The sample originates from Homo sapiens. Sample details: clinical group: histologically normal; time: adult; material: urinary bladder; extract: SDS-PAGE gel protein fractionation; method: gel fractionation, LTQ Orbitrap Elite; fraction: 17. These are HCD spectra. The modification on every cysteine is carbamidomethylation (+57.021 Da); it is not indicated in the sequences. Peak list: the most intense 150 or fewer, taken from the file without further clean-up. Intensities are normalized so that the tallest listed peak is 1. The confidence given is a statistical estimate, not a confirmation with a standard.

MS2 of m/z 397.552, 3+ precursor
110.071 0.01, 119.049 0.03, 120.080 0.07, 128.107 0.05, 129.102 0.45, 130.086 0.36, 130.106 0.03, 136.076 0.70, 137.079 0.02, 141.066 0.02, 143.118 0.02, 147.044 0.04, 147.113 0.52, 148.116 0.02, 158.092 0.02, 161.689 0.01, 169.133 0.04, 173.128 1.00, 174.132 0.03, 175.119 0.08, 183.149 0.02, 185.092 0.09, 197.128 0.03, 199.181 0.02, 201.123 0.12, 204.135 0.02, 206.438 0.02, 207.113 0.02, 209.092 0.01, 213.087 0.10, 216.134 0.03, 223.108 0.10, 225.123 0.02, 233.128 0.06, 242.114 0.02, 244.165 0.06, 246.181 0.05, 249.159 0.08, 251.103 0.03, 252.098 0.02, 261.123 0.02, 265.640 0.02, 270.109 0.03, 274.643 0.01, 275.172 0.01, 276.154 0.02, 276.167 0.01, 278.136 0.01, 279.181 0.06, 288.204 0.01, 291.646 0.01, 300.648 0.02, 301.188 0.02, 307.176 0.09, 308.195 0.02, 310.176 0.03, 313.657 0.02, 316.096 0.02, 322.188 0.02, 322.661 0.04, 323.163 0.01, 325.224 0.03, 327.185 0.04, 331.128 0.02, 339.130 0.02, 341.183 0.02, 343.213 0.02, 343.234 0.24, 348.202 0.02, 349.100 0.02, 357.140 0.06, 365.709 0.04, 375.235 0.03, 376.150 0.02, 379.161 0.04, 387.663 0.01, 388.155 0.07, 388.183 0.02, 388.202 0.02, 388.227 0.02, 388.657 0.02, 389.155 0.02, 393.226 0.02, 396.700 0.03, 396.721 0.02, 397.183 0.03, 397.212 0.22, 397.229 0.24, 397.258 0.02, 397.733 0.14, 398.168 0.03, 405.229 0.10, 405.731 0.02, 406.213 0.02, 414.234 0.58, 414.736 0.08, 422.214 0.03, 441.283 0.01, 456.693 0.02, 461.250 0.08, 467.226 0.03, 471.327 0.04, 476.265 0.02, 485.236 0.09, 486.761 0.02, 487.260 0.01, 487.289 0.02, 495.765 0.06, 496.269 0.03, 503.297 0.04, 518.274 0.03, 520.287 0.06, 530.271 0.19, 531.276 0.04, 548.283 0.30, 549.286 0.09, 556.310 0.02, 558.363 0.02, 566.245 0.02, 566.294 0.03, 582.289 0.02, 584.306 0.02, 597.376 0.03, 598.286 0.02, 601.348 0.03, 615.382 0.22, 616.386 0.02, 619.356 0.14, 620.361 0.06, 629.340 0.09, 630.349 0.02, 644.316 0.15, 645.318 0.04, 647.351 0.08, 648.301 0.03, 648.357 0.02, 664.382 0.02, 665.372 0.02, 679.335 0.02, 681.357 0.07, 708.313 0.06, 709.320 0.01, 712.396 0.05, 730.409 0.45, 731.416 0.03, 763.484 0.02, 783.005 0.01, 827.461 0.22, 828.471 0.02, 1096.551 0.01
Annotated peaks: 129.102 [y1-18], 130.086 [y1-17], 130.106 [y1-18 iso1], 136.076 [Y immonium], 137.079 [Y immonium iso1], 147.113 [y1], 148.116 [y1 iso1], 169.133 [internal PV-28], 173.128 [a2], 174.132 [a2 iso1], 185.092 [internal PD-28], 197.128 [internal PV], 201.123 [b2], 213.087 [internal PD], 216.134 [internal SK], 233.128 [internal YP-28], 246.181 [y2], 261.123 [internal YP], 270.109 [internal PDG], 308.195 [y6^2+], 325.224 [y3-18], 343.234 [y3], 357.140 [internal PDGS], 365.709 [y7^2+], 376.150 [internal YPD], 388.183 [internal DGSK], 405.229 [y8-18^2+], 405.731 [y8-18^2+ iso1], 414.234 [y8^2+], 414.736 [y8^2+ iso1], 471.327 [y4], 485.236 [internal PDGSK], 486.761 [y9-18^2+], 487.260 [y9-18^2+ iso1], 495.765 [y9^2+], 496.269 [y9^2+ iso1], 558.363 [y5], 582.289 [internal PDGSKP], 597.376 [y6-18], 615.382 [y6], 616.386 [y6 iso1], 712.396 [y7-18], 730.409 [y7], 731.416 [y7 iso1], 827.461 [y8], 828.471 [y8 iso1]
Shortlist:
#1 SLYPDGSKPVK | 99%
Molecular formula: C54H87N13O17 | Theoretical neutral mass: 1189.6343 Da | Intensity explained: 59% | Organism: Homo sapiens